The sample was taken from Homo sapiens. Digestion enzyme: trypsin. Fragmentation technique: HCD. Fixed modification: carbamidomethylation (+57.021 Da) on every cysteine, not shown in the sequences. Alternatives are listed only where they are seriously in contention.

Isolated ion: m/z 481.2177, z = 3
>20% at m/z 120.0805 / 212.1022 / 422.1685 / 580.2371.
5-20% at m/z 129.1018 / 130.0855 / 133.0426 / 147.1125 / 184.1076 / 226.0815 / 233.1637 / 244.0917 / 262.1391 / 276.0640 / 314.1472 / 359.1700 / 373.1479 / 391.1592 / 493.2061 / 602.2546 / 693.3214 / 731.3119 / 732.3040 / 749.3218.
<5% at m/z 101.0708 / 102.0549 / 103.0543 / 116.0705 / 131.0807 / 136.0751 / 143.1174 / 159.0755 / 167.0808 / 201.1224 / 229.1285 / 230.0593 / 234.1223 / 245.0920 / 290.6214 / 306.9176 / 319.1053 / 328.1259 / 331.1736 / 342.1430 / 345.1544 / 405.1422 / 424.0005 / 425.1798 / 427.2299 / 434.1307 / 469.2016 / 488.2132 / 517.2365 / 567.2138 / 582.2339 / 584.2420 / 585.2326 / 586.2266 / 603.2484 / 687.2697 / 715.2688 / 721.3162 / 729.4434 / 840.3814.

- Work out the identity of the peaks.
  * 580.2371 = y5
* 120.0805 = F immonium
* 212.1022 = internal-PN
* 422.1685 = y3
* 493.2061 = y4
* 359.1700 = internal-NFP
* 276.0640 = internal-CD
* 693.3214 = y6
* 262.1391 = y2
* 749.3218 = b6
* 244.0917 = b2
* 133.0426 = C(cam) immonium
* 731.3119 = b6-H2O
* 391.1592 = b3
* 147.1125 = y1
* 226.0815 = b2-H2O
* 129.1018 = y1-H2O
* 602.2546 = b5
* 184.1076 = internal-PN-CO
* 130.0855 = y1-NH3
* 373.1479 = b3-H2O
* 159.0755 = internal-SA
* 319.1053 = internal-SAC
* 584.2420 = b5-H2O
* 131.0807 = internal-SA-CO
* 201.1224 = internal-LS
* 488.2132 = b4
* 434.1307 = internal-SACD
* 517.2365 = y9-H2O++
* 102.0549 = a1
* 585.2326 = b5-NH3
* 840.3814 = y7
* 290.6214 = y5++
* 405.1422 = y3-NH3
* 469.2016 = y8-NH3++
* 721.3162 = precursor++

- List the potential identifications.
  ENFPNFLSACDK - 0.99

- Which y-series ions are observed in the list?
  y1, y2, y3, y4, y5, y6 and y7.